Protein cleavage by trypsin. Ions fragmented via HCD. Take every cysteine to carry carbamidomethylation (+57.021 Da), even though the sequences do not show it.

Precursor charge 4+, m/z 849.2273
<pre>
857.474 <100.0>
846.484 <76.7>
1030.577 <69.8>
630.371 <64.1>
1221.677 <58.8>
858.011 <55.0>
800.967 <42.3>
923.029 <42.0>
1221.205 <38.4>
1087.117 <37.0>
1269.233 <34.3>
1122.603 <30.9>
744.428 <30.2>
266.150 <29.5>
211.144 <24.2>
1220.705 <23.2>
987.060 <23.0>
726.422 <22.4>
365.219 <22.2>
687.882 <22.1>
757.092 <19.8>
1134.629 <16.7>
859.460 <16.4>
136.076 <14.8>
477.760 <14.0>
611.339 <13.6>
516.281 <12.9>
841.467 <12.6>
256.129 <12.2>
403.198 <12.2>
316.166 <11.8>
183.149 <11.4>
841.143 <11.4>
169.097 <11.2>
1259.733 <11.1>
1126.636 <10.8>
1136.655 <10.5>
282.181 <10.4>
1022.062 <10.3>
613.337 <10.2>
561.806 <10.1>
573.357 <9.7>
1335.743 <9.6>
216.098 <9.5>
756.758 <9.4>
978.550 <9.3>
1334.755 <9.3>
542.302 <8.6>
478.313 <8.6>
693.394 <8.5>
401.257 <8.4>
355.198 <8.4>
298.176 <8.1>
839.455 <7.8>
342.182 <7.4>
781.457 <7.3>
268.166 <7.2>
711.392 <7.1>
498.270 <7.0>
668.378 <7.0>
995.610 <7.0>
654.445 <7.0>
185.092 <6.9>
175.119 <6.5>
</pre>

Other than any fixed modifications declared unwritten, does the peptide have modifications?
No, nothing to report.

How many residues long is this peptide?
30 residues.

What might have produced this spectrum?
- LPAFSPLMPPAVISQMLLLDNPHKEPIRLR - high, 90%
- PLAFSPLMPPAVISQMLLLDNPHKEPIRLR - very low, 5%
Two adjacent residues could be the other way round.

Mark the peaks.
- 175.119: y1
- 654.445: y5
- 573.357: y9 2+
- 1259.733: y10
- 630.371: y10 2+
- 687.882: y11 2+
- 744.428: y12 2+
- 800.967: y13 2+
- 923.029: y15 2+
- 987.060: y16 2+
- 1030.577: y17 2+
- 1087.117: y18 2+
- 1136.655: y19 2+
- 1220.705: y21 2+
- 1269.233: y22 2+
- 846.484: y22 3+
- 211.144: b2
- 282.181: b3
- 516.281: b5
- 613.337: b6
- 726.422: b7
- 1122.603: b11
- 1221.677: b12
- 1334.755: b13
- 978.550: y16-NH3 2+
- 1022.062: y17-NH3 2+
- 498.270: b5-H2O
- 839.455: b8-H2O
- 183.149: a2
- 169.097: internal PA
- 185.092: internal SP
- 216.098: internal SQ
- 266.150: internal PPA
- 268.166: internal PAV
- 298.176: internal SPL
- 316.166: internal PAF
- 342.182: internal PLM
- 355.198: internal KEP
- 365.219: internal PPAV
- 403.198: internal PAFS
- 1221.205: y21 2+ M+1

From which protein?
ADP-ribosylation factor-binding protein GGA2 (GGA2, Q9UJY4), residues 554 to 583.

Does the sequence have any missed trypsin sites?
n = 2; after K24 and R28.

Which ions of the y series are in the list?
y1, y5, y9, y10, y11, y12, y13, y15, y16, y17, y18, y19, y21 and y22.

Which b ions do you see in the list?
b2, b3, b5, b6, b7, b11, b12 and b13.